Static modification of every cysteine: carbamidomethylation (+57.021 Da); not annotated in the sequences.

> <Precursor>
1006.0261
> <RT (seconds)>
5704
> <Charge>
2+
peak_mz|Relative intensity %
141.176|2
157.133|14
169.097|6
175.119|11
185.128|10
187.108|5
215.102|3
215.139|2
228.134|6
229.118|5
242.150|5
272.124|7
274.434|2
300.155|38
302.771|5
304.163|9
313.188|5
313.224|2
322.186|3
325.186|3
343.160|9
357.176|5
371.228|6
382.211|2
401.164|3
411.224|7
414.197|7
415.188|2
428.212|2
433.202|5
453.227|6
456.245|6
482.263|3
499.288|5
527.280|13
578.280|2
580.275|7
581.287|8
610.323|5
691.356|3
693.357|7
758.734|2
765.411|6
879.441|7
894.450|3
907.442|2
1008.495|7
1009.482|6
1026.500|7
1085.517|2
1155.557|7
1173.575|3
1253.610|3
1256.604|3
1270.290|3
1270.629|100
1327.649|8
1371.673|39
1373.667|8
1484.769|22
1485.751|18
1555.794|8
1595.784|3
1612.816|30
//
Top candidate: ALDVGALTPFFWLFEER (high)
Mods: none | Formula: C98H139N21O25 | Calculated monoisotopic mass: 2010.0251 Da | Precursor error: +6.2 ppm | From protein: Complex I-49kD (ND-49, Q9V4E0) | Measured neutral mass: 2010.038 Da
What each peak is: 175.119 [y(1)], 304.163 [y(2)], 433.202 [y(3)], 580.275 [y(4)], 693.357 [y(5)], 879.441 [y(6)], 1026.500 [y(7)], 1173.575 [y(8)], 1270.629 [y(9)], 1371.673 [y(10)], 1484.769 [y(11)], 1555.794 [y(12)], 1612.816 [y(13)], 185.128 [b(2)], 300.155 [b(3)], 456.245 [b(5)], 527.280 [b(6)], 415.188 [y(3)-H2O], 1008.495 [y(7)-H2O], 1009.482 [y(7)-NH3], 1155.557 [y(8)-H2O], 578.280 [y(8)-H2O^2], 1253.610 [y(9)-NH3], 1595.784 [y(13)-NH3], 157.133 [a(2)], 499.288 [a(6)], 187.108 [int(DV-CO)], 215.102 [int(DV)], 215.139 [int(LT)], 228.134 [int(VGA)], 229.118 [int(LD)], 242.150 [int(GAL)], 272.124 [int(DVG)], 343.160 [int(DVGA)], 691.356 [int(PFFWL)]

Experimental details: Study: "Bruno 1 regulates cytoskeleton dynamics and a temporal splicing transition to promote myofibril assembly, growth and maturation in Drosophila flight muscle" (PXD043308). The sample was prepared from Drosophila melanogaster. Recorded for this sample: material: flight muscle. The proteins had been digested by trypsin. The peptide ions were fragmented by HCD; the mass spectrometer was Q Exactive HF.